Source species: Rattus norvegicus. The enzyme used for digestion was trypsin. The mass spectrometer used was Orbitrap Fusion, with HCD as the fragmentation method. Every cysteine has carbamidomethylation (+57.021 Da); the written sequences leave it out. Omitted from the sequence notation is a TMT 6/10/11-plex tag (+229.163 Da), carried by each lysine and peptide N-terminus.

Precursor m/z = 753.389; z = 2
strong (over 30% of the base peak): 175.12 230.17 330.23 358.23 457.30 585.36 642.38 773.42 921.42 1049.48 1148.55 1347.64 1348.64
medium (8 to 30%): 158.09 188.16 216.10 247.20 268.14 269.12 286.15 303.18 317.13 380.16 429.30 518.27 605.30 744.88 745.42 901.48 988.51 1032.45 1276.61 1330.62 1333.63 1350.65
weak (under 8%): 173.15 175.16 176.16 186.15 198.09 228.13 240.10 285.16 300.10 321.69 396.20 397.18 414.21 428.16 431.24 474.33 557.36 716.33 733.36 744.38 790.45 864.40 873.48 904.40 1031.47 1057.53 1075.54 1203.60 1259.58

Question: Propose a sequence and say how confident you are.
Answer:
1. QVQGMQSSQQR - 99%

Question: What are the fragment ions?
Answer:
158.09 y1-NH3
175.12 y1
198.09 int(QS-H2O)
216.10 int(QS)
228.13 int(VQ)
230.17 whole tag
285.16 int(VQG)
286.15 y2-NH3
303.18 y2
317.13 int(QGM)
330.23 a1
358.23 b1
414.21 y3-NH3
429.30 a2
431.24 y3
457.30 b2
518.27 y4
557.36 a3
585.36 b3
605.30 y5
642.38 b4
716.33 y6-NH3
733.36 y6
744.38 prec-H2O++
744.88 prec-NH3++
745.42 a5
773.42 b5
864.40 y7
873.48 a6
901.48 b6
904.40 y8-NH3
921.42 y8
988.51 b7
1031.47 y9-H2O
1032.45 y9-NH3
1049.48 y9
1057.53 b8-H2O
1075.54 b8
1148.55 y10
1203.60 b9

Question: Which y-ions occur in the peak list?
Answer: y1, y2, y3, y4, y5, y6, y7, y8, y9 and y10.

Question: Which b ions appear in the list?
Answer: b1, b2, b3, b4, b5, b6, b7, b8 and b9.